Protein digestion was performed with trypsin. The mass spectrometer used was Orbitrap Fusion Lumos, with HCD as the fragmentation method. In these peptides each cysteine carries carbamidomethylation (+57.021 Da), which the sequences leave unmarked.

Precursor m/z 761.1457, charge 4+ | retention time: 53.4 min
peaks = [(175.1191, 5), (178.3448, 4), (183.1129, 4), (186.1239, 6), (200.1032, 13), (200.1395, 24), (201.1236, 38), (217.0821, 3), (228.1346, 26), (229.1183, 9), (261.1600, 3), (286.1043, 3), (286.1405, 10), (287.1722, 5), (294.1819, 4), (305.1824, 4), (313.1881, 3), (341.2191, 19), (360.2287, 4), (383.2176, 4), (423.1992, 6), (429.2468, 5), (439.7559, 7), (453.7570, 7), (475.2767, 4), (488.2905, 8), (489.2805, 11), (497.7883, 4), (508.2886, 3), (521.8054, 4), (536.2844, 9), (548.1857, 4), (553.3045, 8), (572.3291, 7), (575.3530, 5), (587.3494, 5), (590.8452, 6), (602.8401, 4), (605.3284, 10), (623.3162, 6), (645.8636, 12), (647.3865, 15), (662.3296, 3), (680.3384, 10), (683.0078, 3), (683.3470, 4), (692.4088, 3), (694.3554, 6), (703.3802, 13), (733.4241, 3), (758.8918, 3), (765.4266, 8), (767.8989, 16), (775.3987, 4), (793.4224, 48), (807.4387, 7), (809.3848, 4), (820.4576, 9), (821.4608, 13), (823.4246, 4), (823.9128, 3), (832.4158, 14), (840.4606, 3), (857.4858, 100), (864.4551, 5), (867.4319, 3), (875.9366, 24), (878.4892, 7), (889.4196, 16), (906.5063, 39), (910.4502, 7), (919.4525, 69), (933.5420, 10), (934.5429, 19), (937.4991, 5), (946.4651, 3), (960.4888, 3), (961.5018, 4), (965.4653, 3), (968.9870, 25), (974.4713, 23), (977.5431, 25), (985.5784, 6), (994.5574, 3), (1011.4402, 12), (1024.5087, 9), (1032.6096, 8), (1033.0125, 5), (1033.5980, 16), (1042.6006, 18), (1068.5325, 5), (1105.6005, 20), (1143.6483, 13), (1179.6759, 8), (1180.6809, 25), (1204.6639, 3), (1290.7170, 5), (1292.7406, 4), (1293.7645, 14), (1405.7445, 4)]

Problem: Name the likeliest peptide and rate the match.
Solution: VDAHLSGLLAQVSSEEDFTGKPGQSTVLR (prob. 99%)

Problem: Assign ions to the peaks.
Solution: y1 (175.12); internal-LS-18 (183.11); internal-GK (186.12); internal-AQ (200.10); internal-QV-28 (200.14); internal-LS (201.12); internal-SE (217.08); internal-QV (228.13); b3 (286.14); internal-TGK (287.17); internal-LAQ (313.19); b4 (423.20); y8^2+ (429.25); b9^2+ (453.76); b10^2+ (489.28); a5 (508.29); y10^2+ (521.81); b5 (536.28); b11^2+ (553.30); y11^2+ (572.33); y5 (575.35); b12^2+ (602.84); b6 (623.32); y12^2+ (645.86); b7-18 (662.33); b7 (680.34); y13^2+ (703.38); y14-18^2+ (758.89); a8 (765.43); y14^2+ (767.90); b8 (793.42); y15-17^2+ (823.91); y15^2+ (832.42); y8-17 (840.46); y8 (857.49); y16^2+ (875.94); b9 (906.51); y17-18^2+ (910.45); y17^2+ (919.45); y18^2+ (968.99); b10 (977.54); y9 (985.58); y19-17^2+ (1024.51); y19^2+ (1033.01); y10 (1042.60); y20^2+ (1068.53); b11 (1105.60); y11 (1143.65); b12 (1204.66); y12 (1290.72); y13 (1405.74)

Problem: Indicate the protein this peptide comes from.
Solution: Leucine aminopeptidase 1 (LAP1, P30184), residues 60 to 88 (other genes whose proteins hold it: 1).

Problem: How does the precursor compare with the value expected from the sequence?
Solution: The m/z should be 761.1439 in theory, so the error is +2.3 ppm.